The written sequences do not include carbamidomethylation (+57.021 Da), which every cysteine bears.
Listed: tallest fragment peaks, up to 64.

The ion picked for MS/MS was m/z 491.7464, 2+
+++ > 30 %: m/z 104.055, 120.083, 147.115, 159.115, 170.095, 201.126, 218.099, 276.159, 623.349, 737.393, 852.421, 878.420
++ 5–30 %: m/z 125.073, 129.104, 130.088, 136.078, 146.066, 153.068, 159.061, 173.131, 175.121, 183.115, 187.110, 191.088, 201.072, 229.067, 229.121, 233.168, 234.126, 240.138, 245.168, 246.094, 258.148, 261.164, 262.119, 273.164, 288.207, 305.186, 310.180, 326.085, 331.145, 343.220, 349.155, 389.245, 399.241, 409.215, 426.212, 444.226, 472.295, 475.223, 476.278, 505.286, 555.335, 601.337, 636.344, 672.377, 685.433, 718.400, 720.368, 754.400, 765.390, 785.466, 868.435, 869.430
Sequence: NMNFSIEK, probability 99%
Modified residues: none
Molecular formula: C42H67N11O14S
Calculated mass: 981.4590 Da
Explained intensity: 41%
Bond coverage: 7 of 7
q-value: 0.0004
Protein: ABC transporter ATP-binding protein (potA, A0A1D2K0H1)
Location: 23-30
Protein's organism: Brochothrix thermosphacta
Residues whose order the peaks leave open: none
Peaks accounted for: {"104.055": "M immonium", "120.083": "F immonium", "129.104": "y1-H2O+", "130.088": "y1-NH3+", "147.115": "y1+", "218.099": "a2+", "229.067": "b2-NH3+", "246.094": "b2+", "258.148": "y2-H2O+", "276.159": "y2+", "331.145": "internal-NFS-H2O", "349.155": "internal-NFS", "389.245": "y3+", "426.212": "y7-NH3++", "476.278": "y4+", "623.349": "y5+", "720.368": "y6-NH3+", "737.393": "y6+", "868.435": "y7+"}
Likely also present: MSENIFDK, 2+, precursor 492.24. Ions: y3+ 409.215, y5+ 636.344, y6+ 765.390, y7+ 852.421

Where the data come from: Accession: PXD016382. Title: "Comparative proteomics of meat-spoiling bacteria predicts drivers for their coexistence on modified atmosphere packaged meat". The proteins were cleaved with trypsin. The peptide ions were fragmented by HCD; the mass spectrometer was Q Exactive HF-X.